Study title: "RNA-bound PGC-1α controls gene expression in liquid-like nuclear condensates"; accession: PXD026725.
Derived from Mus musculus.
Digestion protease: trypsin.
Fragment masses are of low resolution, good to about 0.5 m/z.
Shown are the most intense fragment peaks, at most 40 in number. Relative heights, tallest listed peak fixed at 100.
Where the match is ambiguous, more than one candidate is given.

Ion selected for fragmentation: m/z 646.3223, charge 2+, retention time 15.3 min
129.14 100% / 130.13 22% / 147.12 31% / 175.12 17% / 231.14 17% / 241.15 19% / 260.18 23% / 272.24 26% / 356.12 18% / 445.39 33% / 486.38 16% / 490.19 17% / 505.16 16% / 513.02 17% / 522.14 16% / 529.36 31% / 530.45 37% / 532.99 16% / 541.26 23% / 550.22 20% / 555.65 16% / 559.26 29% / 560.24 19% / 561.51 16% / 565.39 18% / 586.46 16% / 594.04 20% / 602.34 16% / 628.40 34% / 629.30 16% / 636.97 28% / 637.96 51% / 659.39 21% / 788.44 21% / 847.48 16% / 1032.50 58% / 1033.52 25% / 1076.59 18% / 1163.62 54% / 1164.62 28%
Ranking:
  KSEEEEDGKLK (prob. 99%)
PTMs: none; Error: -0.2 ppm; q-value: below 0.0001; From protein: DNA topoisomerase 1 (Top1, Q04750); Residues: 166-176; Measured neutral mass: 1290.630 Da
Explained peaks: 129.14 y(1)-H2O+, 1032.50 b(9)+, 1163.62 y(10)+, 445.39 y(4)+, 147.12 y(1)+, 1164.62 y(10)+ 13C, 1033.52 b(9)+ 13C, 260.18 y(2)+, 1076.59 y(9)+, 847.48 b(7)+